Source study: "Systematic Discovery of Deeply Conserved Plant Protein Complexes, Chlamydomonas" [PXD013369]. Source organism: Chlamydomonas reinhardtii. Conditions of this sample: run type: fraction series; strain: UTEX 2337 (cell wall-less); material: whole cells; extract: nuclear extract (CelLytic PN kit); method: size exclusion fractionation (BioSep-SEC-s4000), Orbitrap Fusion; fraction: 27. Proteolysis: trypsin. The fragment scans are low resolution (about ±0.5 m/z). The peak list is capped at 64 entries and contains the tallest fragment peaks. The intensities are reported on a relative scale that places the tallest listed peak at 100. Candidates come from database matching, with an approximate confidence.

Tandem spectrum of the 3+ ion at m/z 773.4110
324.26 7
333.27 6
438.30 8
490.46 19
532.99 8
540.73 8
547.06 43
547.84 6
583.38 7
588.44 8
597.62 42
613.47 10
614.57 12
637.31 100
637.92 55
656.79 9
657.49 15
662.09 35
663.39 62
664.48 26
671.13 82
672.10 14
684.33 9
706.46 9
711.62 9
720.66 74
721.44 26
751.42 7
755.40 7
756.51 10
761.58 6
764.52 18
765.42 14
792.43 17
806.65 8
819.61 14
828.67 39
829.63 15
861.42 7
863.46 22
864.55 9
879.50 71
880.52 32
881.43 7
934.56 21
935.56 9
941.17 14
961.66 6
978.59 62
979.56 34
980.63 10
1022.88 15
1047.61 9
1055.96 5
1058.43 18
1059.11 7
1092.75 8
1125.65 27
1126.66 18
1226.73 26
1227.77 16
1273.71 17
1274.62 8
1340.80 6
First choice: HADKFGLPIITFVDTPGAYAGK
How sure: 0.99
Modifications: none; Bond coverage: 12 of 21; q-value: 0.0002; Species: Chlamydomonas reinhardtii; Precursor neutral mass: 2317.211 Da
What each peak is:
324.26 7 b3
333.27 6 ?
438.30 8 y4
490.46 19 b9^2
532.99 8 ?
540.73 8 ?
547.06 43 b10^2
547.84 6 ?
583.38 7 ?
588.44 8 b11-H2O^2
597.62 42 b11^2
613.47 10 ?
614.57 12 ?
637.31 100 ?
637.92 55 ?
656.79 9 ?
657.49 15 ?
662.09 35 b12-H2O^2 or y13-NH3^2
663.39 62 y7
664.48 26 y7 isotope
671.13 82 b12^2
672.10 14 ?
684.33 9 ?
706.46 9 ?
711.62 9 b13-H2O^2
720.66 74 b13^2
721.44 26 ?
751.42 7 b7-H2O
755.40 7 ?
756.51 10 ?
761.58 6 ?
764.52 18 y8
765.42 14 ?
792.43 17 ?
806.65 8 ?
819.61 14 b15-H2O^2
828.67 39 b15^2
829.63 15 ?
861.42 7 y9-H2O
863.46 22 ?
864.55 9 ?
879.50 71 y9
880.52 32 y9 isotope
881.43 7 ?
934.56 21 ?
935.56 9 ?
941.17 14 b18^2
961.66 6 ?
978.59 62 y10
979.56 34 ?
980.63 10 ?
1022.88 15 b19^2
1047.61 9 ?
1055.96 5 y20^2
1058.43 18 b20^2
1059.11 7 ?
1092.75 8 b10
1125.65 27 y11
1126.66 18 y11 isotope
1226.73 26 y12
1227.77 16 y12 isotope
1273.71 17 ?
1274.62 8 ?
1340.80 6 b12